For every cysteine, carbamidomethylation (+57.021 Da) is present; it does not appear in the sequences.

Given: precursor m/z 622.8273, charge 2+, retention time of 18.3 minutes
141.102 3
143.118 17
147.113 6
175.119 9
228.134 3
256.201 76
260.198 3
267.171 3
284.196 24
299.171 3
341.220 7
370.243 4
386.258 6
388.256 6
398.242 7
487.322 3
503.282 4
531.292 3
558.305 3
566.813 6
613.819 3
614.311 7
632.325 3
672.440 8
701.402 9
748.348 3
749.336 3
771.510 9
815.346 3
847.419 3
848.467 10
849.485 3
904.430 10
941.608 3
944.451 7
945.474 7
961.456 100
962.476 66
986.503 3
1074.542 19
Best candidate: (ac)-KLGGSQEDQIK
Confidence: almost certain
Mods: acetylation on the N-terminus
Formula: C52H89N15O20
Monoisotopic mass: 1243.6408 Da
Mass error: -0.6 ppm
Share of listed intensity explained: 64%
Protein: Transaldolase (TALDO1, P37837)
Protein positions: 71-81
Ion assignments:
* 143.118 = a(1)
* 147.113 = y(1)
* 228.134 = internal-LGG
* 256.201 = a(2)
* 260.198 = y(2)
* 267.171 = b(2)-NH3
* 284.196 = b(2)
* 341.220 = b(3)
* 370.243 = y(3)-H2O
* 388.256 = y(3)
* 398.242 = b(4)
* 503.282 = y(4)
* 613.819 = precursor-H2O++
* 614.311 = precursor-NH3++
* 632.325 = y(5)
* 847.419 = y(7)
* 904.430 = y(8)
* 961.456 = y(9)
* 1074.542 = y(10)

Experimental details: Biological source: Homo sapiens. Recorded for this sample: run type: fraction series; strain: Jurkat; material: cell lysate; extract: ubiquitinated peptides (COFRADIC enrichment); method: Q Exactive. Protease for the digest: trypsin. MS/MS fragmentation: HCD.